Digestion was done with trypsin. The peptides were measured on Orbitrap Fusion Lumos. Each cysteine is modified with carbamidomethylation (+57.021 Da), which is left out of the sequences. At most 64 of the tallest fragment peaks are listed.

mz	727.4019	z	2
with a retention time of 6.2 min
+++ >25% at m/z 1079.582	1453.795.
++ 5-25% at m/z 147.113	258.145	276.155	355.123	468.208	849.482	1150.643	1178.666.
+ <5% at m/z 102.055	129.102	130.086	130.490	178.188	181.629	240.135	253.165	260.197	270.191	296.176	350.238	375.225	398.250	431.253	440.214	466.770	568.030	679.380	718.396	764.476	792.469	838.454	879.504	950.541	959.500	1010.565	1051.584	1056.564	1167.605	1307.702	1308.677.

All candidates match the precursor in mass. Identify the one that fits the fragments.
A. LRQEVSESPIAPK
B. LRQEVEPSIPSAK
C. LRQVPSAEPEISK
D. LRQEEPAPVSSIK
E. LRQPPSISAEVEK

E: LRQPPSISAEVEK.

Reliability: 0.99
Peak annotations: 102.055 (immonium E), 129.102 (y(1)-H2O), 130.086 (y(1)-NH3), 147.113 (y(1)), 253.165 (b(2)-NH3), 258.145 (y(2)-H2O), 270.191 (b(2)), 276.155 (y(2)), 375.225 (y(3)), 398.250 (b(3)), 431.253 (b(8)-H2O(2+)), 466.770 (b(9)-H2O(2+)), 679.380 (b(6)), 718.396 (precursor-H2O(2+)), 764.476 (a(7)), 792.469 (b(7)), 879.504 (b(8)), 950.541 (b(9)), 959.500 (y(9)), 1051.584 (a(10)), 1056.564 (y(10)), 1079.582 (b(10)), 1167.605 (y(11)-NH3), 1178.666 (b(11)), 1307.702 (b(12)), 1453.795 (precursor)